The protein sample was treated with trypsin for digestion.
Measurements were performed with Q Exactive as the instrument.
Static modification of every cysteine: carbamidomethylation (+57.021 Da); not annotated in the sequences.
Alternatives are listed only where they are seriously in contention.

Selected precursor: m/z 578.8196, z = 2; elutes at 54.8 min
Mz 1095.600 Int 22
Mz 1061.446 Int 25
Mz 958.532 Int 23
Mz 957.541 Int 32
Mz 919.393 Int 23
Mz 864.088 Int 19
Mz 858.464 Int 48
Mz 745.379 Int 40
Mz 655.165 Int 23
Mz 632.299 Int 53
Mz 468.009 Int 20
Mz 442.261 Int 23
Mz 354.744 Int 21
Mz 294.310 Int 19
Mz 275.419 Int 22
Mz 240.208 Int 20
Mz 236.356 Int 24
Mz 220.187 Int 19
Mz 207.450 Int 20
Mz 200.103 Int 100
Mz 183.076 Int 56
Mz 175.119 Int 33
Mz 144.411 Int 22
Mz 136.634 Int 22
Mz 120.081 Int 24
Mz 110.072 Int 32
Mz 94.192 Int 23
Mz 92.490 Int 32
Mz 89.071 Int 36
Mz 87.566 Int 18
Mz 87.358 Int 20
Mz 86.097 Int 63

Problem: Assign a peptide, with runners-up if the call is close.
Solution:
- AQVLLDNVER (very strong)

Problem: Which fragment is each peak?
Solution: {"y1 +R": 175.12, "y5": 632.30, "y6 +L": 745.38, "y7 +L": 858.46, "y8 +V": 957.54, "b2 +AQ": 200.10, "b2-NH3": 183.08, "imm L/I": 86.10}

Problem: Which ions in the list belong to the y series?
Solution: y1, y5, y6, y7 and y8.